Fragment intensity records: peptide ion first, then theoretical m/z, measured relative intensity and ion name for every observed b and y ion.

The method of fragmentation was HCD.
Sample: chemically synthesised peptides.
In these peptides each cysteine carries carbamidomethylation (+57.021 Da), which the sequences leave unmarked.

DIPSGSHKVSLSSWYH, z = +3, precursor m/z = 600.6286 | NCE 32
156.077 (I=1.000) "y_1"
229.118 (I=0.161) "b_2"
319.140 (I=0.115) "y_2"
505.219 (I=0.015) "y_3"
553.785 (I=0.017) "y_9++"
622.315 (I=0.020) "y_10++"
679.283 (I=0.063) "y_5"
694.341 (I=0.090) "y_12++"
737.857 (I=0.173) "y_13++"
786.384 (I=0.352) "y_14++"
792.367 (I=0.047) "y_6"
879.400 (I=0.079) "y_7"
978.468 (I=0.048) "y_8"

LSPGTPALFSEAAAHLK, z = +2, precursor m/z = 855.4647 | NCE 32
147.113 (I=0.234) "y_1"
201.123 (I=0.397) "b_2"
260.197 (I=0.309) "y_2"
397.256 (I=0.344) "y_3"
456.245 (I=0.084) "b_5"
468.293 (I=0.159) "y_4"
539.330 (I=0.166) "y_5"
543.801 (I=0.050) "y_10++"
610.367 (I=0.290) "y_6"
627.846 (I=0.534) "y_12++"
739.410 (I=0.105) "y_7"
755.407 (I=0.329) "y_15++"
826.442 (I=0.596) "y_8"
973.510 (I=0.726) "y_9"
1086.594 (I=0.355) "y_10"
1100.562 (I=0.154) "b_11"
1157.631 (I=0.085) "y_11"
1254.684 (I=1.000) "y_12"

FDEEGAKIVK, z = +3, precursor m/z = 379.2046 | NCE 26
147.113 (I=0.287) "y_1"
180.136 (I=0.003) "y_3++"
244.184 (I=0.014) "y_4++"
246.181 (I=0.115) "y_2"
263.103 (I=0.129) "b_2"
279.702 (I=0.010) "y_5++"
308.213 (I=0.100) "y_6++"
359.265 (I=0.077) "y_3"
372.734 (I=0.135) "y_7++"
389.174 (I=0.003) "b_7++"
392.145 (I=0.019) "b_3"
437.256 (I=0.196) "y_8++"
445.716 (I=0.002) "b_8++"
487.360 (I=0.044) "y_4"
494.769 (I=1.000) "y_9++"
521.188 (I=0.006) "b_4"
558.397 (I=0.024) "y_5"
578.209 (I=0.004) "b_5"
615.419 (I=0.194) "y_6"
649.246 (I=0.008) "b_6"
744.461 (I=0.154) "y_7"
777.341 (I=0.007) "b_7"
873.504 (I=0.002) "y_8"
890.425 (I=0.013) "b_8"

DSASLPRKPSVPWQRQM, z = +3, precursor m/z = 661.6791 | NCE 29
150.058 (I=0.354) "y_1"
203.066 (I=0.203) "b_2"
274.103 (I=0.113) "b_3"
361.135 (I=0.185) "b_4"
423.208 (I=1.000) "y_6++"
520.280 (I=0.054) "b_10++"
562.277 (I=0.213) "y_4"
569.814 (I=0.060) "b_11++"
618.341 (I=0.107) "b_12++"
628.832 (I=0.072) "y_10++"
748.356 (I=0.166) "y_5"
755.409 (I=0.922) "y_12++"
811.951 (I=0.213) "y_13++"
845.409 (I=0.957) "y_6"
855.467 (I=0.724) "y_14++"
855.468 (I=0.724) "b_8"
890.986 (I=0.300) "y_15++"
1138.621 (I=0.225) "b_11"

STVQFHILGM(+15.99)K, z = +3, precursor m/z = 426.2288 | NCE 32
147.113 (I=1.000) "y_1"
189.087 (I=0.748) "b_2"
294.148 (I=0.149) "y_2"
351.170 (I=0.566) "y_3"
357.702 (I=0.433) "y_6++"
416.214 (I=0.021) "b_4"
431.236 (I=0.310) "y_7++"
463.758 (I=0.062) "b_8++"
464.254 (I=0.695) "y_4"
495.266 (I=0.252) "y_8++"
544.800 (I=0.267) "y_9++"
577.338 (I=0.458) "y_5"
714.397 (I=0.392) "y_6"
861.465 (I=0.386) "y_7"
926.509 (I=0.062) "b_8"
989.524 (I=0.075) "y_8"

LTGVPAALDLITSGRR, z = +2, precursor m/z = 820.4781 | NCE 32
175.119 (I=0.188) "y_1"
215.139 (I=0.157) "b_2"
272.160 (I=0.160) "b_3"
371.229 (I=0.096) "b_4"
388.242 (I=0.013) "y_3"
459.262 (I=0.020) "y_8++"
576.321 (I=0.061) "y_5"
610.356 (I=0.041) "b_7"
635.367 (I=1.000) "y_12++"
684.902 (I=0.020) "y_13++"
689.405 (I=0.017) "y_6"
713.412 (I=0.133) "y_14++"
763.936 (I=0.125) "y_15++"
802.489 (I=0.428) "y_7"
838.467 (I=0.115) "b_9"
917.516 (I=0.061) "y_8"
1030.600 (I=0.023) "y_9"
1101.637 (I=0.023) "y_10"
1172.675 (I=0.019) "y_11"
1252.715 (I=0.271) "b_13"
1269.727 (I=0.441) "y_12"
1465.837 (I=0.050) "b_15"

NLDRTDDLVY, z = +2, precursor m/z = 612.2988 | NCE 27
182.081 (I=0.332) "y_1"
228.134 (I=0.020) "b_2"
281.150 (I=0.103) "y_2"
343.161 (I=0.005) "b_3"
415.686 (I=0.068) "b_7++"
472.228 (I=0.046) "b_8++"
499.262 (I=0.019) "b_4"
521.762 (I=0.009) "b_9++"
600.310 (I=0.007) "b_5"
715.337 (I=0.037) "b_6"
830.364 (I=0.508) "b_7"
881.436 (I=0.015) "y_7"
943.448 (I=1.000) "b_8"
996.463 (I=0.044) "y_8"
1042.516 (I=0.408) "b_9"

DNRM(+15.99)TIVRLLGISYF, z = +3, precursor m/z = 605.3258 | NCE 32
166.086 (I=0.836) "y_1"
329.150 (I=0.246) "y_2"
386.178 (I=0.029) "b_3"
558.303 (I=0.025) "b_9++"
614.845 (I=0.076) "b_10++"
643.356 (I=0.281) "b_11++"
699.898 (I=0.362) "b_12++"
743.414 (I=1.000) "b_13++"
792.950 (I=0.265) "y_13++"
824.946 (I=0.471) "b_14++"
1067.625 (I=0.019) "y_9"

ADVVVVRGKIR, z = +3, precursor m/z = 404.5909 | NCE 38
175.119 (I=0.569) "y_1"
187.071 (I=0.245) "b_2"
286.140 (I=0.074) "b_3"
288.203 (I=0.042) "y_2"
315.214 (I=0.033) "y_5++"
364.748 (I=0.120) "y_6++"
385.208 (I=0.005) "b_4"
414.282 (I=0.674) "y_7++"
416.298 (I=0.024) "y_3"
463.817 (I=1.000) "y_8++"
473.319 (I=0.252) "y_4"
513.351 (I=0.741) "y_9++"
519.327 (I=0.006) "b_10++"
570.864 (I=0.391) "y_10++"
629.421 (I=0.013) "y_5"
728.489 (I=0.018) "y_6"
827.557 (I=0.015) "y_7"
926.626 (I=0.006) "y_8"

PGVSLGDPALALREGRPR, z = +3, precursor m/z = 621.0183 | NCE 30
155.081 (I=0.465) "b_2"
175.119 (I=0.020) "y_1"
254.150 (I=0.254) "b_3"
272.172 (I=0.026) "y_2"
341.182 (I=0.108) "b_4"
442.265 (I=0.005) "y_7++"
454.266 (I=0.056) "b_5"
477.783 (I=0.009) "y_8++"
485.294 (I=0.021) "y_4"
511.287 (I=0.009) "b_6"
614.337 (I=0.013) "y_5"
618.370 (I=1.000) "y_11++"
626.314 (I=0.106) "b_7"
675.884 (I=0.064) "y_12++"
688.880 (I=0.008) "b_14++"
704.394 (I=0.526) "y_13++"
760.936 (I=0.225) "y_14++"
795.442 (I=0.056) "b_16++"
804.452 (I=0.568) "y_15++"
853.987 (I=0.143) "y_16++"
882.497 (I=0.272) "y_17++"